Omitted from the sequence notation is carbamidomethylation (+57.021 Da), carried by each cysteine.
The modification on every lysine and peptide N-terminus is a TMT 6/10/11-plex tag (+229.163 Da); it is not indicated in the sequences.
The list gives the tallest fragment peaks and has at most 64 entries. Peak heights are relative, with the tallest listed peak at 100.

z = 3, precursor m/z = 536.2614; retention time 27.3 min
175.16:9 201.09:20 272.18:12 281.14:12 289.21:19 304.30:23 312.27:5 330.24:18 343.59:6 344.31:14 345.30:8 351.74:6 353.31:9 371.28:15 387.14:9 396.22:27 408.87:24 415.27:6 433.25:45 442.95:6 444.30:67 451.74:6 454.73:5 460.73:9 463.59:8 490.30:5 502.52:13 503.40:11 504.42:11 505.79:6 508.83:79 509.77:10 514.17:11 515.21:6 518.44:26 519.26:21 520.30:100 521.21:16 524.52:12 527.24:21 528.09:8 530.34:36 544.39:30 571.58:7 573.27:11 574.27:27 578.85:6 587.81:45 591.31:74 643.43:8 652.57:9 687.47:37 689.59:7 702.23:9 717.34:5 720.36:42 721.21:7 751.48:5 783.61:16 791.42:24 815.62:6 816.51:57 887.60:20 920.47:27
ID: TQDIEAEASEER (near certain)
Molecular formula: C62[13C]4H108N17[15N]O28; Error: -3.8 ppm; Intensity explained: 67%; Cleavages seen: 8 of 11; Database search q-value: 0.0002; Source protein: Isoform 2 of Sarcalumenin (Srl, Q7TQ48-1); Location: 434-445; Measured neutral mass: 1605.762 Da; Stretches of unproven order: T1-I4
Explained peaks: {"175.16": "y1", "304.30": "y2", "351.74": "y6-H2O(2+)", "396.22": "y7(2+)", "415.27": "y3-H2O", "433.25": "y3", "444.30": "b6(2+)", "451.74": "y8-H2O(2+)", "460.73": "y8(2+)", "508.83": "b7(2+)", "520.30": "y4", "521.21": "y4 isotope", "530.34": "parent-H2O(3+)", "544.39": "b8(2+)", "573.27": "y5-H2O", "574.27": "b3 or y5-NH3", "578.85": "b9-H2O(2+)", "587.81": "b9(2+)", "591.31": "y5", "643.43": "b10-H2O(2+)", "652.57": "b10(2+)", "687.47": "b4", "720.36": "y6", "721.21": "y6 isotope", "791.42": "y7", "816.51": "b5", "887.60": "b6", "920.47": "y8"}

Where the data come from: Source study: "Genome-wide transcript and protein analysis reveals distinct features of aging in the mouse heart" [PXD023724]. Taxon: Mus musculus. Recorded for this sample: strain: Diversity Outbred; material: heart; mixed in run: 10 mice of ages 6, 12 and 18 months, both sexes. Proteins were subjected to digestion with trypsin. Acquisition details: instrument Orbitrap Fusion, fragmentation CID. MS2 resolution: low (0.5 m/z tolerance).